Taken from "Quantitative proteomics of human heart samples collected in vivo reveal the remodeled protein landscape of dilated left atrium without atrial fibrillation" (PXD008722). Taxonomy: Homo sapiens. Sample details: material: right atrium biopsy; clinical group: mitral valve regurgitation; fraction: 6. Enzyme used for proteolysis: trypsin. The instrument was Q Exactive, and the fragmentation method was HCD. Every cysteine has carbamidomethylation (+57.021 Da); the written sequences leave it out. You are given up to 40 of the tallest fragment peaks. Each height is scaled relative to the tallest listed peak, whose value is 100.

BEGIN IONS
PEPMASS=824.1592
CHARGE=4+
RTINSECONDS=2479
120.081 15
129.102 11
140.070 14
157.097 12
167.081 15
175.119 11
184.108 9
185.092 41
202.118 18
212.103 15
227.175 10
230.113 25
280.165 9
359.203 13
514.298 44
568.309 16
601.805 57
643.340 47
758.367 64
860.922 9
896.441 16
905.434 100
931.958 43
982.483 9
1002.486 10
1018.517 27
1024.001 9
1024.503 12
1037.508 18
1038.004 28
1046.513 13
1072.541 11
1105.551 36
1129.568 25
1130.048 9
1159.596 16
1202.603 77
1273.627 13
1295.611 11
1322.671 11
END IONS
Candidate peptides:
- QTPSGPTKPSEGPAKVEEEAAPSIFDEPLER | 90%
PTMs: none | Matched intensity: 74% | Bonds covered: 9 of 30 | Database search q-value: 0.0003 | Protein: Leiomodin-1 (LMOD1, P29536) | Observed mass: 3292.608 Da | Order taken from the database: Q1-T2, P3-A21, P28-E30
Fragment annotation: y7 at 905.434 | y10 at 1202.603 | y6 at 758.367 | y10²⁺ at 601.805 | y5 at 643.340 | y4 at 514.298 | int. PS at 185.092 | y9 at 1105.551 | b21-NH3²⁺ at 1038.004 | y8 at 1018.517 | b2 at 230.113 | b21-H2O²⁺ at 1037.508 | a2 at 202.118 | int. PSGPTK at 568.309 | int. PS-H2O at 167.081 | imm(F) at 120.081 | b2-H2O at 212.103 | b21²⁺ at 1046.513 | int. PS-CO at 157.097 | y1 at 175.119 | b20-NH3²⁺ at 1002.486 | b23-NH3²⁺ at 1130.048